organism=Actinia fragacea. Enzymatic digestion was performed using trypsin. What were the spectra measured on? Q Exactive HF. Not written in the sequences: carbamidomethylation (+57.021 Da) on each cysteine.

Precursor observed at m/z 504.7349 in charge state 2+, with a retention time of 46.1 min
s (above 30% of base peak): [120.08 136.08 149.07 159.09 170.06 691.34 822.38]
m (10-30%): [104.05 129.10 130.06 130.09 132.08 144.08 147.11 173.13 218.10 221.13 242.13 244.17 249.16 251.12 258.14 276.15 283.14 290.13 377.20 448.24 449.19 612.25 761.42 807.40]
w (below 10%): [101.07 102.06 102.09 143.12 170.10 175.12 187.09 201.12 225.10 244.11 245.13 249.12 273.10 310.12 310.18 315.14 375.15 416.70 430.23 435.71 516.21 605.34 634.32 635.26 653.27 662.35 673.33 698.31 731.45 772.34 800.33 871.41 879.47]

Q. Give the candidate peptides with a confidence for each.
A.
1. WMGWATEK | 0.99

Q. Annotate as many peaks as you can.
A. y1+ = 147.11, y2+ = 276.15, y3+ = 377.20, y4+ = 448.24, y5+ = 634.32, y6+ = 691.34, y7+ = 822.38, b3+ = 375.15, y1-H2O+ = 129.10, y1-NH3+ = 130.09, y2-H2O+ = 258.14, y4-H2O+ = 430.23, y6-H2O+ = 673.33, a2+ = 290.13, GWA internal = 315.14, imm(E) = 102.06, imm(M) = 104.05, imm(W) = 159.09

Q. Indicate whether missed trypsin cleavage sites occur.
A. Count: 0.

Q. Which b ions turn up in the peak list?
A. b3.

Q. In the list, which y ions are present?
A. y1, y2, y3, y4, y5, y6 and y7.

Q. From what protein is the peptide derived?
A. dihydropyrimidinase (LOC116307765, A0A6P8JAU8, Actinia tenebrosa), residues 117 to 124.